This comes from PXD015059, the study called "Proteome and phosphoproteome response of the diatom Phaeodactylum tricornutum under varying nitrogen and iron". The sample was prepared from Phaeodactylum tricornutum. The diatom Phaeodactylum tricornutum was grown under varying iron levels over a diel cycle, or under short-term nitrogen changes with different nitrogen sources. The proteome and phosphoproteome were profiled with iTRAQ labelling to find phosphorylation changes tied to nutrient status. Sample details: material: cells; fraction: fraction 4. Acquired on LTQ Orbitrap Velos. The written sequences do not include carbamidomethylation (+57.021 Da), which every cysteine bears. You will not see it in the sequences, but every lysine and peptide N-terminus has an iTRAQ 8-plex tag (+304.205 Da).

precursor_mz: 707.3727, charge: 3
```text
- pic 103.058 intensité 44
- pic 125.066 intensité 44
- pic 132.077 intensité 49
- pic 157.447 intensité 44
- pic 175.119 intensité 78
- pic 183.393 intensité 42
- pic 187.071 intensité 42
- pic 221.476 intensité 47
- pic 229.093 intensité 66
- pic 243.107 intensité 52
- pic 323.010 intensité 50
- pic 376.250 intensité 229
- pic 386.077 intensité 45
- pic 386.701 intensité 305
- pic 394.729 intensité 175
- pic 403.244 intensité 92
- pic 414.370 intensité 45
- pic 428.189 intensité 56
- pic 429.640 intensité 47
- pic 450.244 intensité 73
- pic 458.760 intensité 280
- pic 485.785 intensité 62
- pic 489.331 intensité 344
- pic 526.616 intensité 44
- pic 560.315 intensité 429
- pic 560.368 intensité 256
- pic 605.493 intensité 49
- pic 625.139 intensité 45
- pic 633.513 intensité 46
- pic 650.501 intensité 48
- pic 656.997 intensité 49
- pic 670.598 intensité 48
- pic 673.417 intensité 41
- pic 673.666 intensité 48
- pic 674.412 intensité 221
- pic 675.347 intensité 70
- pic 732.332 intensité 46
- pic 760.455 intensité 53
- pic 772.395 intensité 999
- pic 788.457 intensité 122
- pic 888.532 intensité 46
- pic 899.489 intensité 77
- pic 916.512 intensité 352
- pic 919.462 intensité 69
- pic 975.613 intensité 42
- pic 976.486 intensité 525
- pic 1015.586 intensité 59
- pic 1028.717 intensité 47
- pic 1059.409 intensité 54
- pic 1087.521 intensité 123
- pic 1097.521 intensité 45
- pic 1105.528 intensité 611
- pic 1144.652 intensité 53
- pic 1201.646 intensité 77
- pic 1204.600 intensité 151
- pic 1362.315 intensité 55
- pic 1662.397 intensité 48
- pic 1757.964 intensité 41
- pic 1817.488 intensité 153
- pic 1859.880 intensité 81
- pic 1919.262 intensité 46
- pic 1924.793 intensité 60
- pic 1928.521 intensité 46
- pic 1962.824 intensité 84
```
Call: AIANNQVEGFPDTGQVR (99%)
Chemical formula: C84[13C]7H146N27[15N]O30 | Cleavages seen: 13 of 16 | Precursor neutral mass: 2119.096 Da | Residues the ladder does not order: T13-V16
Identified fragments: y1 175.119, internal EG 187.071, internal NN 229.093, internal NQ 243.107, b1 376.250, y7 2+ 386.701, internal ANNQ 428.189, b2 489.331, y5 560.315, b3 560.368, b4 674.412, y6 675.347, a5 760.455, y7 772.395, b5 788.457, a6 888.532, b6-NH3 899.489, b6 916.512, y8 919.462, y9 976.486, b7 1015.586, y10-H2O 1087.521, y10 1105.528, b9 1201.646, y11 1204.600